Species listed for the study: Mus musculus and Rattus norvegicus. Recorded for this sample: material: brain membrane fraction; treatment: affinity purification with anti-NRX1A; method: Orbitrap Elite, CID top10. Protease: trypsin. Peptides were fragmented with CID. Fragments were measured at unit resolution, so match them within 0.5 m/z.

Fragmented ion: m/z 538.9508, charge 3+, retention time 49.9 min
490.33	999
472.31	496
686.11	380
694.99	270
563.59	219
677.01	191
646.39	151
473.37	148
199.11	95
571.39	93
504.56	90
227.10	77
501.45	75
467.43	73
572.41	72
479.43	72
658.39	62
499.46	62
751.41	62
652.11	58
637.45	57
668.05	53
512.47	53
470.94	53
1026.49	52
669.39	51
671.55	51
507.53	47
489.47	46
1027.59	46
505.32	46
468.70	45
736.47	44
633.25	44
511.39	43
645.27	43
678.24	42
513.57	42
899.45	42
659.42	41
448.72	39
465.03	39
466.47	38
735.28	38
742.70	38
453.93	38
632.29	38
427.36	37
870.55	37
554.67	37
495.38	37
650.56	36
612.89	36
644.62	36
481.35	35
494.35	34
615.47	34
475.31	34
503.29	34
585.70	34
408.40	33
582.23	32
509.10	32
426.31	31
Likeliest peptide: IIAELESGGSSVPPMK
Confidence: high
PTMs: none | Error: -1.8 ppm | Intensity explained: 36% | Cleavages seen: 7 of 15 | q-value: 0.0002 | From protein: SRC kinase signaling inhibitor 1 (Srcin1, Q9QWI6) | Position in protein: 1152-1167 | Organism: Mus musculus
Interpreted peaks:
ion	m/z
y4	472.31
y5	571.39
y6	658.39
y14++	694.99
y15++	751.41
b2	227.10
b4	427.36
b9	870.55
y14-H2O++	686.11
b12-H2O++	563.59
a2	199.11
y4 iso1	473.37